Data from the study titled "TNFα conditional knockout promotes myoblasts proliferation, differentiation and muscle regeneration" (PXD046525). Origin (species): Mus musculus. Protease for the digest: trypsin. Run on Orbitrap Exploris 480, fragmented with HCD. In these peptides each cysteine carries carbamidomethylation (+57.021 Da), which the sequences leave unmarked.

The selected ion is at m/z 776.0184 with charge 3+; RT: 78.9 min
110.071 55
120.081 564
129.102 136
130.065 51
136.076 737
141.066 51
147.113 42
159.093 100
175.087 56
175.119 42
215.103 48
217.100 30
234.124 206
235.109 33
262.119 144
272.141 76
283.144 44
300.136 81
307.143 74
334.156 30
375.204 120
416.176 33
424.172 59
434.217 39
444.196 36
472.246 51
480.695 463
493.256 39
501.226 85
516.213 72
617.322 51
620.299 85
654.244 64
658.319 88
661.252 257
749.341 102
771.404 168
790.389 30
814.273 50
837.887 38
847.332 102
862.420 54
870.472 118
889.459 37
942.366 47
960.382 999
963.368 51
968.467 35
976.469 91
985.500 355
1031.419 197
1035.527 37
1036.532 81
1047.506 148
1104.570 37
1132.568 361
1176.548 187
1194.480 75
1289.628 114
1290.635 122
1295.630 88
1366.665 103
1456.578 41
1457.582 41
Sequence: KDDIWLVDFYAP[Oxidation]WCGHCK
Estimated probability: 90%
Mods: oxidation on P12
Elemental formula: C107H148N26O29S2
Monoisotopic mass: 2325.0347 Da
Mass error: -0.6 ppm
Share of listed intensity explained: 73%
Bonds covered: 13 of 17
Source protein: Protein disulfide-isomerase TMX3 (Tmx3, Q8BXZ1)
Observed mass: 2325.033 Da
Order not shown by the fragments: K1-I4, G15-H16
Labelled peaks: {"imm H": 110.071, "imm F": 120.081, "y(1)-H2O": 129.102, "imm Y": 136.076, "y(1)": 147.113, "imm W": 159.093, "int(VD)": 215.103, "int(YA)": 235.109, "int(P[Oxidation]W-CO)": 272.141, "int(P[Oxidation]W)": 300.136, "y(2)": 307.143, "y(6)²⁺": 424.172, "b(4)": 472.246, "y(7)²⁺": 480.695, "b(8)²⁺": 493.256, "y(4)": 501.226, "y(8)²⁺": 516.213, "int(P[Oxidation]WCGH)": 654.244, "b(5)": 658.319, "y(5)": 661.252, "b(6)": 771.404, "int(P[Oxidation]WCGHC)": 814.273, "y(6)": 847.332, "b(7)": 870.472, "y(7)": 960.382, "b(8)-NH3": 968.467, "b(8)": 985.500, "y(8)": 1031.419, "a(9)": 1104.570, "b(9)": 1132.568, "y(9)": 1194.480, "b(10)": 1295.630, "b(11)": 1366.665, "y(11)": 1456.578, "y(11) M+1": 1457.582}